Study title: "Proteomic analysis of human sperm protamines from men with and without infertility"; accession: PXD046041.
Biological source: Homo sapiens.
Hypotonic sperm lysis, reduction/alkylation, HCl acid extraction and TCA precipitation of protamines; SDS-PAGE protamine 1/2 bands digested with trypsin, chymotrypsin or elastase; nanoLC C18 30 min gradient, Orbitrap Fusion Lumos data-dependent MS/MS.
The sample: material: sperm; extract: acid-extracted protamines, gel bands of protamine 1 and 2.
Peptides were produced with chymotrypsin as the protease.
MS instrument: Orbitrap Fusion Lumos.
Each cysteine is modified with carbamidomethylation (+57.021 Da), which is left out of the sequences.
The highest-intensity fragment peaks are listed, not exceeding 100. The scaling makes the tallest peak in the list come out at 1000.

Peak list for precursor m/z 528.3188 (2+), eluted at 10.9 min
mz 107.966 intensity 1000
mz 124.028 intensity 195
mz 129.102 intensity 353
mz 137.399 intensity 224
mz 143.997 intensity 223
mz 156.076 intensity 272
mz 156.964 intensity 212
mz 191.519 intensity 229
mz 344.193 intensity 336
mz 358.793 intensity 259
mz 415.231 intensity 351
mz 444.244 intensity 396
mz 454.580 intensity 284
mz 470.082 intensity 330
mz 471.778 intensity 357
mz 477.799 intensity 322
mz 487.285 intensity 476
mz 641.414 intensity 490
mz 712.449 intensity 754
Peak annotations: {"b_4": 344.193, "b_5": 415.231, "y_9^2+": 477.799, "y_5": 641.414, "y_6": 712.449}
Peptide call: TGGKAPRKQL
Match probability: 85%
Other candidates: none
Chemical formula: C45H82N16O13; Monoisotopic mass: 1054.6247 Da; Precursor mass error: -1.6 ppm; Explained intensity: 32%; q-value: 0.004; Cleavage: one end was not made by the enzyme